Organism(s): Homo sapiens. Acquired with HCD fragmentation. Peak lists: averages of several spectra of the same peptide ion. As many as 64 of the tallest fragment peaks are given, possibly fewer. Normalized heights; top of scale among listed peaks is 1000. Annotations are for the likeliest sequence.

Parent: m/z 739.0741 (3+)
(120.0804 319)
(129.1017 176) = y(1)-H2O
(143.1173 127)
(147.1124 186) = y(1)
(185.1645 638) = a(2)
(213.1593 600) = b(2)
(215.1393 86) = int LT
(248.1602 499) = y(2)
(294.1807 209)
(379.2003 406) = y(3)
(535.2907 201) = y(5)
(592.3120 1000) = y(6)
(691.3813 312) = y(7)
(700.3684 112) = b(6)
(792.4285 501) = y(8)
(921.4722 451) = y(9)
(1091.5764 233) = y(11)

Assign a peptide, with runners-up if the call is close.
VLLDVC(cam)PLTLGIETVGGVMTK
Conf.: near certain
Competing matches: nothing close

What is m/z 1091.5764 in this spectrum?
For m/z 1091.5764, the assignment is y(11): the last 11 residues (GIETVGGVMTK), charge 1+.

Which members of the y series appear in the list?
y1, y2, y3, y5, y6, y7, y8, y9 and y11.

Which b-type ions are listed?
b2 and b6.